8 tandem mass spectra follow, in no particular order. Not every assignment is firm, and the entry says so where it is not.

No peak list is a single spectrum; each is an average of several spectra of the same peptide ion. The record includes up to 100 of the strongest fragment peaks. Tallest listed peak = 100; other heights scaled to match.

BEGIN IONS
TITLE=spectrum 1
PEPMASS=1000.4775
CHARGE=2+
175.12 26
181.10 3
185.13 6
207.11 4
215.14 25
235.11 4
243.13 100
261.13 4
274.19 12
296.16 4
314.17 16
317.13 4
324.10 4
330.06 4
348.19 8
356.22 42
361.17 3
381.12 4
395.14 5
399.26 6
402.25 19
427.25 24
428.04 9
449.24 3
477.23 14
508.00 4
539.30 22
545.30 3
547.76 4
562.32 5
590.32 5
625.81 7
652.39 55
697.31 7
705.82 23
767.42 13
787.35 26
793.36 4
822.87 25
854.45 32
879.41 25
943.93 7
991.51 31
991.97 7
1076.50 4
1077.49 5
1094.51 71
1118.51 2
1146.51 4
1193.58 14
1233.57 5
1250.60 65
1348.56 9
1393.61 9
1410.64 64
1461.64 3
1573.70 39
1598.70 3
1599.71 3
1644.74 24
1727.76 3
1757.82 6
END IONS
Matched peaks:
* 175.12 = y1
* 185.13 = internal IA
* 207.11 = internal AY-CO
* 215.14 = a2
* 235.11 = internal AY
* 243.13 = b2
* 274.19 = y2
* 296.16 = internal EIA-H2O
* 314.17 = internal EIA
* 317.13 = internal C[Carbamidomethyl]GV
* 324.10 = internal YC[Carbamidomethyl]
* 348.19 = internal IAY
* 356.22 = b3
* 381.12 = internal YC[Carbamidomethyl]G
* 395.14 = internal AYC[Carbamidomethyl]
* 399.26 = a4
* 402.25 = y3
* 427.25 = b4
* 477.23 = internal EIAY
* 539.30 = y4
* 547.76 = y9++
* 562.32 = a5
* 590.32 = b5
* 625.81 = y11++
* 652.39 = y5
* 697.31 = y12-NH3++
* 705.82 = y12++
* 767.42 = y6
* 787.35 = y13++
* 822.87 = y14++
* 854.45 = y7
* 879.41 = y15++
* 943.93 = y16++
* 991.51 = y8
* 991.97 = prec-NH3++
* 1076.50 = y9-H2O
* 1077.49 = y9-NH3
* 1094.51 = y9
* 1118.51 = a10
* 1146.51 = b10
* 1193.58 = y10
* 1250.60 = y11
* 1348.56 = b12
* 1393.61 = y12-NH3
* 1410.64 = y12
* 1461.64 = b13
* 1573.70 = y13
* 1598.70 = b14
* 1599.71 = b14 iso1
* 1644.74 = y14
* 1757.82 = y15
Top candidate: IEIAYC[Carbamidomethyl]GVCHSDLHQVR (0.70); IEIAYC[Carbamidomethyl]GVCHSDIHQVR (0.30)

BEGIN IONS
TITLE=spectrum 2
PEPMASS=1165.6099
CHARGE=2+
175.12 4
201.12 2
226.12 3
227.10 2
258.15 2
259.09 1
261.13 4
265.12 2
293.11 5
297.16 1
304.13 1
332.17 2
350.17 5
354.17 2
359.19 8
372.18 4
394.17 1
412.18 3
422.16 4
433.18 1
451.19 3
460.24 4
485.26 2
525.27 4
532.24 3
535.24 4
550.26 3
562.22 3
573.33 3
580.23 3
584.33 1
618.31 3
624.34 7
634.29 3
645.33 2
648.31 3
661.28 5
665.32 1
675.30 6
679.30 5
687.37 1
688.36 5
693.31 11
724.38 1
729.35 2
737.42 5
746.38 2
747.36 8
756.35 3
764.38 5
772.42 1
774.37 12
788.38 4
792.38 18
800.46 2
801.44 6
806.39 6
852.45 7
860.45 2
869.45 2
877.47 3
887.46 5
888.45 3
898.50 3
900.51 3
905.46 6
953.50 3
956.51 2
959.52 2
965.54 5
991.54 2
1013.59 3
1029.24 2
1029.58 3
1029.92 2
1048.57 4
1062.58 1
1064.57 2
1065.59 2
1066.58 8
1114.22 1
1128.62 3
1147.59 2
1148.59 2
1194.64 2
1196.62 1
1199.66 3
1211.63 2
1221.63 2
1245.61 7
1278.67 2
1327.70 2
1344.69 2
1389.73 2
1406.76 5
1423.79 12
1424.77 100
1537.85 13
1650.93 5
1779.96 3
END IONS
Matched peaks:
* 258.15 = b3
* 359.19 = y3
* 460.24 = y4
* 532.24 = b5-H2O
* 550.26 = b5
* 573.33 = y5
* 661.28 = b6-H2O
* 679.30 = b6
* 687.37 = y6
* 764.38 = a7
* 774.37 = b7-H2O
* 792.38 = b7
* 877.47 = a8
* 887.46 = b8-H2O
* 888.45 = b8-H2O iso1
* 905.46 = b8
Top candidate: VGTYEELIPQADL[Oxidation]VVNLTPDK (0.90)

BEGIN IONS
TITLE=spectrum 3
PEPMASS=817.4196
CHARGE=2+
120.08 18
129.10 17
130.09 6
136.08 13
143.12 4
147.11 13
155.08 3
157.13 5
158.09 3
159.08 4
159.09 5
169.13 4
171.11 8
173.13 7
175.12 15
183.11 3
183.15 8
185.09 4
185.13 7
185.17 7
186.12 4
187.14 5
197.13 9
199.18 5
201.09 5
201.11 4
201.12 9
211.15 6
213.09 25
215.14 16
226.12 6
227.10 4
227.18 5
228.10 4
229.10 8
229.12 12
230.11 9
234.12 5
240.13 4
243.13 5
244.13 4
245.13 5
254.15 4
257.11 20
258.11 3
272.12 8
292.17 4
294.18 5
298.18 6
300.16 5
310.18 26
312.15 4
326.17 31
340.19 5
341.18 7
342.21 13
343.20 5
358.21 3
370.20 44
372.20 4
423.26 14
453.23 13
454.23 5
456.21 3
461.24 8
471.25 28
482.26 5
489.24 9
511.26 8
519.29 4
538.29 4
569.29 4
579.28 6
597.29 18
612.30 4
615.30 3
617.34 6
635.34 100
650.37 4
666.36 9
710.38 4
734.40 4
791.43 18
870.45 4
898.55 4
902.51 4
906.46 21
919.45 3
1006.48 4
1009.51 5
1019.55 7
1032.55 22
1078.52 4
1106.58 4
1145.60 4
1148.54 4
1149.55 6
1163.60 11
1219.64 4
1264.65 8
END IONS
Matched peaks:
* 129.10 = y1-H2O
* 130.09 = y1-NH3
* 136.08 = imm. Y
* 147.11 = y1
* 159.08 = internal TG
* 169.13 = internal VP-CO
* 173.13 = internal SI-CO
* 183.11 = internal SI-H2O
* 185.09 = internal PD-CO
* 187.14 = internal LT-CO
* 197.13 = internal VP
* 199.18 = internal IL-CO
* 201.12 = internal SI
* 213.09 = internal PD
* 215.14 = internal LT
* 227.18 = internal IL
* 229.12 = a2
* 254.15 = internal GVP
* 257.11 = b2
* 258.11 = b2 iso1
* 272.12 = internal DGV
* 292.17 = y2-H2O
* 310.18 = y2
* 312.15 = internal VPD
* 326.17 = internal PDI
* 342.21 = a3
* 370.20 = b3
* 423.26 = y3
* 453.23 = b4-H2O
* 471.25 = b4
* 489.24 = internal PDIY
* 538.29 = y4
* 597.29 = b6-H2O
* 615.30 = b6
* 617.34 = y5-H2O
* 635.34 = y5
* 710.38 = b7-H2O
* 791.43 = y7
* 906.46 = y8
* 1019.55 = y9
* 1106.58 = y10
* 1163.60 = y11
* 1264.65 = y12
Top candidate: [Formyl]-DILTGSIDGVPDIYK (0.98)

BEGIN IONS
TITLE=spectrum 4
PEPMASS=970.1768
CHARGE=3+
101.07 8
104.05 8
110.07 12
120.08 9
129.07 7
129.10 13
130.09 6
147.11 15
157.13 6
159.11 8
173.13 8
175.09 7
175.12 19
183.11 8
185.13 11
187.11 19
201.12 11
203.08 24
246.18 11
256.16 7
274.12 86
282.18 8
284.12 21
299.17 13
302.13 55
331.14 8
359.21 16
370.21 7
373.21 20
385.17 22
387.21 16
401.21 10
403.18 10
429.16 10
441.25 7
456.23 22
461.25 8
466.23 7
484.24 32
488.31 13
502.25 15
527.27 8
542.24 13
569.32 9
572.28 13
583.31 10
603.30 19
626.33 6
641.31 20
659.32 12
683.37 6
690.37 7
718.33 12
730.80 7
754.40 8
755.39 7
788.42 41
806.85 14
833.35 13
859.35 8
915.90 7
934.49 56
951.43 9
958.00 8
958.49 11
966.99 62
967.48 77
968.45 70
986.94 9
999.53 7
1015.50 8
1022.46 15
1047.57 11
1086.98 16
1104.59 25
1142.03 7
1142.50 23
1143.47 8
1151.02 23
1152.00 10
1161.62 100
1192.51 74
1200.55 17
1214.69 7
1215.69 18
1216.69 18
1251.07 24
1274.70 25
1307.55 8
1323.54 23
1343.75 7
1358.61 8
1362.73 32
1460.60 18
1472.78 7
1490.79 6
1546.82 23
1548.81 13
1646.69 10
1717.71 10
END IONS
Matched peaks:
* 101.07 = imm. Q
* 104.05 = imm. M
* 120.08 = imm. F
* 129.10 = y1-H2O
* 130.09 = y1-NH3
* 147.11 = y1
* 159.11 = a2
* 187.11 = b2
* 246.18 = y2
* 256.16 = internal AAL
* 274.12 = internal MAA
* 282.18 = b3-H2O
* 299.17 = internal LGQ
* 370.21 = internal ALGQ
* 387.21 = internal MAAL
* 429.16 = internal PSDE
* 488.31 = y4
* 542.24 = internal PSDEI
* 641.31 = internal PSDEIV
* 690.37 = y6
* 934.49 = y8
* 958.00 = y19-H2O++
* 958.49 = b9-H2O
* 1047.57 = y9
* 1104.59 = y10
* 1161.62 = y11
* 1274.70 = y12
* 1546.82 = y15
Top candidate: SVIKDSMSKMAALGQSIGGIFPSDEIVK (0.90)

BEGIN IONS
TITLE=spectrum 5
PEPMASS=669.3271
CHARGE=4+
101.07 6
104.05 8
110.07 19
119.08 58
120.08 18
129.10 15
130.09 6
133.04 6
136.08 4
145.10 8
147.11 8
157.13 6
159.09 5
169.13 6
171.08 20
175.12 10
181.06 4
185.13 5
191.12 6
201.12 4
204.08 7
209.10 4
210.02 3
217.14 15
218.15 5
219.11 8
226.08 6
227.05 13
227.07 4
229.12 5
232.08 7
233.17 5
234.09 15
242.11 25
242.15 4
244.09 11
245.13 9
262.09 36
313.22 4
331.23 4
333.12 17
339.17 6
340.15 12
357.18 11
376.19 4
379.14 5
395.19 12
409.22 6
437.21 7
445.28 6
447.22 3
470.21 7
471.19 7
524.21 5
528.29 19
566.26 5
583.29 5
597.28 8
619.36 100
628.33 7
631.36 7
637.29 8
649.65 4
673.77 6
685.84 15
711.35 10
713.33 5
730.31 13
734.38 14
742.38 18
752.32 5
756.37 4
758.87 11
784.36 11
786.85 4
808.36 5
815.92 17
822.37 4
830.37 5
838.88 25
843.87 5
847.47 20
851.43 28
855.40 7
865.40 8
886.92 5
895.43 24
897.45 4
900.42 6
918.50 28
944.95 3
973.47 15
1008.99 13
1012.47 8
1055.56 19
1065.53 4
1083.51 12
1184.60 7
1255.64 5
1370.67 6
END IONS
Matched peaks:
* 101.07 = a1
* 104.05 = imm. M
* 110.07 = imm. H
* 129.10 = y1-H2O
* 130.09 = y1-NH3
* 136.08 = imm. Y
* 147.11 = y1
* 159.09 = imm. W
* 201.12 = y2-NH3
* 218.15 = y2
* 226.08 = b2-H2O
* 227.07 = b2-NH3
* 242.15 = internal LAG
* 244.09 = b2
* 313.22 = y3-H2O
* 331.23 = y3
* 339.17 = b3-H2O
* 340.15 = b3-NH3
* 357.18 = b3
* 445.28 = y4
* 597.28 = y14+++
* 631.36 = y5
* 711.35 = b6-H2O
* 758.87 = y11++
* 830.37 = y13-NH3++
* 838.88 = y13++
* 886.92 = y14-NH3++
* 895.43 = y14++
* 944.95 = y15++
* 973.47 = y16++
* 1008.99 = y17++
* 1065.53 = y18++
Top candidate: QDLM[Carbamidomethyl]LAGVICGNRYEEH[Carbamidomethyl]WNLAK (0.60); QDLM[Carbamidomethyl]LAGVICGNRYE[Carbamidomethyl]EHWNLAK (0.30); QDLM[Carbamidomethyl]LAGVICGNRYEE[Carbamidomethyl]HWNLAK (0.10)
The doubt is over which residue is modified.

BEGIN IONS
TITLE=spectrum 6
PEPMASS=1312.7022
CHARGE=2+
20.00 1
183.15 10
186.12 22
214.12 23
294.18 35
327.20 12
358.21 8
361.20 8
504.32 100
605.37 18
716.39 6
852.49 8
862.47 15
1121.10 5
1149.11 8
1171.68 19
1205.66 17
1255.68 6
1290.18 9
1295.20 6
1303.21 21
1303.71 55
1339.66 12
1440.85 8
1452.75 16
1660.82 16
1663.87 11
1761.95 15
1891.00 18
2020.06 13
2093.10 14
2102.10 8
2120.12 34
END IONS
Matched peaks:
* 186.12 = a2
* 214.12 = b2
* 294.18 = y2
* 327.20 = b3
* 358.21 = internal PLF
* 504.32 = y4
* 605.37 = y5
* 1121.10 = y19++
* 1255.68 = y22++
* 1303.71 = prec-H2O++
* 1339.66 = b12
* 1452.75 = b13
* 1761.95 = b16
* 1891.00 = b17
* 2020.06 = b18
Top candidate: NVLGSYGYSEIRLPIVEQ[Deamidated]TPLFK (0.98)

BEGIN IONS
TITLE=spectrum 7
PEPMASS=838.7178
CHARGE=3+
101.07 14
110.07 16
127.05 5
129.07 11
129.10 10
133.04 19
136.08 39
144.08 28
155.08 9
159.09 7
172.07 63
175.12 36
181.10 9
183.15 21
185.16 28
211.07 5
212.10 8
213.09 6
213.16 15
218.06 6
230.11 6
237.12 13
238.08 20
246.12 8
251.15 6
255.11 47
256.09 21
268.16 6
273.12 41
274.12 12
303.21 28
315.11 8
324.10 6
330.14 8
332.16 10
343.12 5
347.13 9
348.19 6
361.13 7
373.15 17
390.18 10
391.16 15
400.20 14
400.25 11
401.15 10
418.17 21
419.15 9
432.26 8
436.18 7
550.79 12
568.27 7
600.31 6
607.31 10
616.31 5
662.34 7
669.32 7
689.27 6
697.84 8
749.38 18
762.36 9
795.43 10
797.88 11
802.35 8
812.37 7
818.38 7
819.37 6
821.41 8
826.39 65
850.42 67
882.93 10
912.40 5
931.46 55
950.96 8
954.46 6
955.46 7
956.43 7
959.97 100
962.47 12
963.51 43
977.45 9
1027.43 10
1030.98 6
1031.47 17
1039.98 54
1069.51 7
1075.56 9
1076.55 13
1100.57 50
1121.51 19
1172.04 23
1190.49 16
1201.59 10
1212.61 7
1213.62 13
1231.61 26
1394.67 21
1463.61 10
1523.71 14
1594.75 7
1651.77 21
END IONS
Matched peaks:
* 101.07 = imm. Q
* 110.07 = imm. H
* 129.07 = internal GA
* 133.04 = imm. C(cam)
* 136.08 = imm. Y
* 144.08 = a1
* 155.08 = internal GP
* 172.07 = b1
* 175.12 = y1
* 218.06 = internal C[Carbamidomethyl]G
* 251.15 = internal HI
* 255.11 = b2-H2O
* 256.09 = b2-NH3
* 268.16 = internal GPI
* 273.12 = b2
* 274.12 = b2 iso1
* 303.21 = y2
* 315.11 = internal C[Carbamidomethyl]GP
* 324.10 = internal YC[Carbamidomethyl]
* 418.17 = b3-H2O
* 419.15 = b3-NH3
* 432.26 = y3
* 436.18 = b3
* 550.79 = y9++
* 616.31 = y10++
* 662.34 = y5
* 697.84 = y11++
* 749.38 = y6
* 762.36 = y12++
* 797.88 = y13++
* 826.39 = y14++
* 850.42 = y7
* 882.93 = y15++
* 931.46 = y16++
* 950.96 = y17-H2O++
* 959.97 = y17++
* 963.51 = y8
* 1030.98 = y18-H2O++
* 1031.47 = y18-NH3++
* 1039.98 = y18++
* 1100.57 = y9
* 1121.51 = y19++
* 1172.04 = y20++
* 1231.61 = y10
* 1394.67 = y11
* 1523.71 = y12
* 1594.75 = y13
* 1651.77 = y14
Top candidate: [Carbamyl]-QTYC[Carbamidomethyl]GPIGAEYMHITSTEEKR (0.99)

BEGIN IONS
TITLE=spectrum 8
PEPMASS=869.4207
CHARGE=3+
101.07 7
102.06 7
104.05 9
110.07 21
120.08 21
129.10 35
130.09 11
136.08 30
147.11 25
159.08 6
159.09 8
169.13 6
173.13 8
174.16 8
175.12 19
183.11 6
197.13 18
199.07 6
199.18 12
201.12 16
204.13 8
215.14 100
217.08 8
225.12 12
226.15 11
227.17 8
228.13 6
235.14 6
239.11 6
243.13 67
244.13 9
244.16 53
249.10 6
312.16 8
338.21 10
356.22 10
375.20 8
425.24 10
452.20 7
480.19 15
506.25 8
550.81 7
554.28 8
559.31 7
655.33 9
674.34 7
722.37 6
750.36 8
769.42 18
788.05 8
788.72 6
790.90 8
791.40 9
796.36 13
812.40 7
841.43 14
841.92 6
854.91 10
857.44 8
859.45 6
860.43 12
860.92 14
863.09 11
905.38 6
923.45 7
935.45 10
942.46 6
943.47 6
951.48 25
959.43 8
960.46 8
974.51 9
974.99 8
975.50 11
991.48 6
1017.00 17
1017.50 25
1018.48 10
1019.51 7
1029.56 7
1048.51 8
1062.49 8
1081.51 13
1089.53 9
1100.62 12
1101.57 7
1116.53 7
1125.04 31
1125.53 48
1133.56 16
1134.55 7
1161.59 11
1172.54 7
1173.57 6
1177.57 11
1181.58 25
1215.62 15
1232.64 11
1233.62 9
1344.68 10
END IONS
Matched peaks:
* 102.06 = imm. E
* 104.05 = imm. M
* 110.07 = imm. H
* 129.10 = y1-H2O
* 130.09 = y1-NH3
* 136.08 = imm. Y
* 147.11 = y1
* 201.12 = a2
* 226.15 = y2-H2O
* 228.13 = internal GGL
* 244.16 = y2
* 375.20 = y3
* 550.81 = y11++
* 559.31 = y5
* 674.34 = y6
* 722.37 = y14++
* 790.90 = y15++
* 791.40 = y15++ iso1
* 841.43 = y16++
* 841.92 = y16++ iso1
* 942.46 = y18-H2O++
* 951.48 = y18++
* 1029.56 = y10
* 1089.53 = y20++
* 1100.62 = y11
* 1116.53 = b21++
* 1173.57 = b22-NH3++
* 1215.62 = y12
* 1344.68 = y13
Top candidate: DILSEM[Oxidation]GYTHVEN[Deamidated]AGGLKDIAMPK (0.99)

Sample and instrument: The material is from Escherichia coli. Fragmentation by HCD.